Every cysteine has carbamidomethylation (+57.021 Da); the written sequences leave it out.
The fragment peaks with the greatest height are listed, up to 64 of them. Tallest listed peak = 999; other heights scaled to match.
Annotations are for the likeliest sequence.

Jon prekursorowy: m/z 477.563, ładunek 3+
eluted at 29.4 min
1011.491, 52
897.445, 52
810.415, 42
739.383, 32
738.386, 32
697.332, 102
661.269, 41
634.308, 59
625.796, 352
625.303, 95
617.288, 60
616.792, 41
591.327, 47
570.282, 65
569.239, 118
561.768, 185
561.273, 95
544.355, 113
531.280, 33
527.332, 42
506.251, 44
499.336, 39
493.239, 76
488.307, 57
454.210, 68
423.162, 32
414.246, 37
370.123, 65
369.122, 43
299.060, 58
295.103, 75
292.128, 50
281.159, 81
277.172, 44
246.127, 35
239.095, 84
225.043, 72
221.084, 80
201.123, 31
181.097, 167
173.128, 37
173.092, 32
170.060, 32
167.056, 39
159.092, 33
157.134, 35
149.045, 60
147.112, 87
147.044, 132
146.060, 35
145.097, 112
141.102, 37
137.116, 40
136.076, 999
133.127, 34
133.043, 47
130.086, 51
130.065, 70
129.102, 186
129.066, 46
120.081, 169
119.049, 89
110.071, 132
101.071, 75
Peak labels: 147.112 y1; 454.210 y3; 569.239 y4; 697.332 y5; 810.415 y6; 897.445 y7; 1011.491 y8; 506.251 y8 2+; 570.282 y9 2+; 634.308 y10 2+; 292.128 b2; 129.102 y1-H2O; 130.086 y1-NH3; 561.273 y9-H2O 2+; 561.768 y9-NH3 2+; 625.303 y10-H2O 2+; 625.796 y10-NH3 2+; 173.128 SL-CO internal; 201.123 SL internal; 101.071 imm Q; 120.081 imm F; 133.043 imm C(cam); 136.076 imm Y
Candidate peptides:
1. YQQNSLKDCFK | 99%
PTMs: only the fixed ones
Elemental formula: C62H95N17O20S
Bonds covered: 9 of 10
Source protein: Proto-oncogene vav (VAV1, P15498)
Position in protein: 745-755
Measured neutral mass: 1429.667 Da
Residues the ladder does not order: C9-F10

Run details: Source organism: Homo sapiens. Acquired with HCD fragmentation.